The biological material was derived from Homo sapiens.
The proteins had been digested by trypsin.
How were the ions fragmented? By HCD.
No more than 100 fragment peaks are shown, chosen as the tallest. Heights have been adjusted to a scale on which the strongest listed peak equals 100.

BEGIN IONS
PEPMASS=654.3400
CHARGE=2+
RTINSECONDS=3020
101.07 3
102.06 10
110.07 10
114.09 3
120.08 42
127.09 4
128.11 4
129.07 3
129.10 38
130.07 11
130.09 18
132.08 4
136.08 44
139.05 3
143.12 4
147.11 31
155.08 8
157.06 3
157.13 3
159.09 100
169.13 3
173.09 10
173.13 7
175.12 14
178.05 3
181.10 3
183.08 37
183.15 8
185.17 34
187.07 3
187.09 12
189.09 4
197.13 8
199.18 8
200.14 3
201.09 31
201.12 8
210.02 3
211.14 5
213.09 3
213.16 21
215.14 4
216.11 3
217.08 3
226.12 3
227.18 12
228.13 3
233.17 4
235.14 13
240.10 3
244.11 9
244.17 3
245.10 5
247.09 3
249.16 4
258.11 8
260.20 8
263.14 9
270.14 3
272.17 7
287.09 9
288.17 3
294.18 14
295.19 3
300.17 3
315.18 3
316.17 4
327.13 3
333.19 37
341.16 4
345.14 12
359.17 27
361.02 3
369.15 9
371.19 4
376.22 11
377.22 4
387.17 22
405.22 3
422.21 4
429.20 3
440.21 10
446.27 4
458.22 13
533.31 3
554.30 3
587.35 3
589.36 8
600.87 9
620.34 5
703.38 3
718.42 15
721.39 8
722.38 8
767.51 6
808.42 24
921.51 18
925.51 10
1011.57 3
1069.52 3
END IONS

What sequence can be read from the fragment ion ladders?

Precursor at m/z 654.3400 and 2+, hence neutral mass 1306.665 Da.

Here is the y series, read from the C-terminus and starting from water plus a proton (19.018):
y1 147.11: +128.09 = K
y2 333.19: +186.08 = W
y3 446.27: +113.08 = L/I
y4 533.31: +87.04 = S
y5 620.34: +87.03 = S
y6 721.39: +101.05 = T
y7 808.42: +87.03 = S
y8 921.51: +113.09 = L/I
MH+ minus the last y ion: 386.16 = residues left unassigned

b ladder, starting at 1.007 for a proton, read from the N-terminus:
b2 201.09: +200.08 = a gap, perhaps A + E
b3 387.17: +186.08 = W

These singly charged ions give only part of the sequence: [200.08]WLSTSSLWK. Each L may be isoleucine.

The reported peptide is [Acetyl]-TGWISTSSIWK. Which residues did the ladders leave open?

200.08 = [Acetyl]-TG (calculated 200.080)
The whole peptide comes to 1306.656 Da, against 1306.665 measured.

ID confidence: very likely
Peak labels: y1-H2O 129.10 | y1-NH3 130.09 | y1 147.11 | Imm-W 159.09 | a2 173.09 | b2-H2O 183.08 | b2 201.09 | y2-H2O 315.18 | y2-NH3 316.17 | y2 333.19 | a3 359.17 | b3-H2O 369.15 | b3 387.17 | y3 446.27 | y4 533.31 | y9²⁺ 554.30 | y5 620.34 | y6-H2O 703.38 | y6 721.39 | y7 808.42 | y8 921.51